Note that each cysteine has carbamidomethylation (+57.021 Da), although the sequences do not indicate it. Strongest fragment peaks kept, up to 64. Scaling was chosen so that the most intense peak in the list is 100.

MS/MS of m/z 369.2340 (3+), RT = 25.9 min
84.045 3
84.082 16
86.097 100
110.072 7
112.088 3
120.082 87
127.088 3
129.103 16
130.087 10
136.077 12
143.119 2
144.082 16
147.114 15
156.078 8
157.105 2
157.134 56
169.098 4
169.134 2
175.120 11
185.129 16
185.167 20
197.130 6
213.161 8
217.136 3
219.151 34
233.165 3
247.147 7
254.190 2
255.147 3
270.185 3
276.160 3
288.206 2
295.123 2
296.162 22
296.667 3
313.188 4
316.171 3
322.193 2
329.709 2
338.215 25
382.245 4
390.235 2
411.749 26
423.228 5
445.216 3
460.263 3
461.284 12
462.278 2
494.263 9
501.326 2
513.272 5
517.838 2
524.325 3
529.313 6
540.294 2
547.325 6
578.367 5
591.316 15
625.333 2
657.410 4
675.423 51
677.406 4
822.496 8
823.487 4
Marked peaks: 147.11 is y1 | 578.37 is y4 | 675.42 is y5 | 338.22 is y5(2+) | 822.50 is y6 | 411.75 is y6(2+) | 461.28 is y7(2+) | 185.13 is b2 | 129.10 is y1-H2O | 130.09 is y1-NH3 | 157.13 is a2 | 185.17 is internal LV-CO | 213.16 is internal LV | 219.15 is internal VF-CO | 247.15 is internal VF | 254.19 is internal PK(me2) | 382.25 is internal PK(me2)Q | 529.31 is internal FPK(me2)Q | 84.05 is imm. Q-NH3 | 84.08 is imm. K-NH3 | 86.10 is imm. L/I | 120.08 is imm. F
Top hit: ALVFPK(me2)QFK - 85%
Formula: C56H88N12O11
Protein: Medium-chain acyl-CoA ligase ACSF2, mitochondrial (ACSF2, Q96CM8)
Protein positions: 174-182
Taxon: Homo sapiens
Measured neutral mass: 1104.680 Da
Residues the ladder does not order: A1-L2, K6-F8

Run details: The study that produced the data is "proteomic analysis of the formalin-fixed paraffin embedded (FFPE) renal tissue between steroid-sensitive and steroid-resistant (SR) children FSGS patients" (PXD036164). Species: Homo sapiens. The sample: material: kidney biopsy, formalin-fixed paraffin-embedded; clinical group: focal segmental glomerulosclerosis (children). The protease used was trypsin. The instrument was Q Exactive HF, and the fragmentation method was HCD.